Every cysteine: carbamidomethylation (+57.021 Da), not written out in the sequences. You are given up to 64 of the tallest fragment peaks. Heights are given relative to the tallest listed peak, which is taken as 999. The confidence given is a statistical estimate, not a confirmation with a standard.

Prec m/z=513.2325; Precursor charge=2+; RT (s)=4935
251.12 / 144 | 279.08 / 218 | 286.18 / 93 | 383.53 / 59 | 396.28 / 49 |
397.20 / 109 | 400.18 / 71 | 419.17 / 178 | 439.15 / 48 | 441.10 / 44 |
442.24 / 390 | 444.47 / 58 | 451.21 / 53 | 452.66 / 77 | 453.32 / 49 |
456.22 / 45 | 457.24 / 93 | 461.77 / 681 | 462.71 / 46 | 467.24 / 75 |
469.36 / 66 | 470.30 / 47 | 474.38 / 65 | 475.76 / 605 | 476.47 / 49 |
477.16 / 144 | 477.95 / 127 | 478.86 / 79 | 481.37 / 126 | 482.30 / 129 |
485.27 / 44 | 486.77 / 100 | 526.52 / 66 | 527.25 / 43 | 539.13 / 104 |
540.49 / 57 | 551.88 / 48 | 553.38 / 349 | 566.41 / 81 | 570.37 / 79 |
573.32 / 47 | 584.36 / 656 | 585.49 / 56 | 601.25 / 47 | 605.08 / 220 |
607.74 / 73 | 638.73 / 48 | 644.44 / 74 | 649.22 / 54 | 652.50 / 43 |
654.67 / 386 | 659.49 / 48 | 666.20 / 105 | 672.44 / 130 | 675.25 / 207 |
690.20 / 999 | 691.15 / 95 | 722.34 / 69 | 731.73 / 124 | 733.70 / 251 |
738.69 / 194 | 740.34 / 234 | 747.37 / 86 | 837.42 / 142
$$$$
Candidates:
  DYYPSNPIG (confidence 99%)
Chemical formula: C47H64N10O16
Theoretical neutral mass: 1024.4502 Da
Mass error: +0.3 ppm
Bond coverage: 6 of 8
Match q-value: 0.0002
Source protein: Uncharacterized protein C16H5.12c (SPBC16H5.12c, O42947)
Neutral mass: 1024.450 Da
Stretches of unproven order: D1-Y2, I8-G9
Ions assigned:
286.18,y3
400.18,y4
584.36,y6
747.37,y7
279.08,b2
442.24,b3
539.13,b4
740.34,b6
837.42,b7
469.36,y5-H2O
722.34,b6-H2O
251.12,a2
585.49,y6 iso1

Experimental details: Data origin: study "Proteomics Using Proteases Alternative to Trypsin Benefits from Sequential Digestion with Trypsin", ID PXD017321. Origin (species): Schizosaccharomyces pombe OY26. The sample: strain: oy26; material: whole cell lysate; extract: in-gel digest with AspN. Cleavage enzyme: Asp-N. Instrument: LTQ Orbitrap Elite; fragmentation: CID. Fragments were measured at unit resolution, so match them within 0.5 m/z.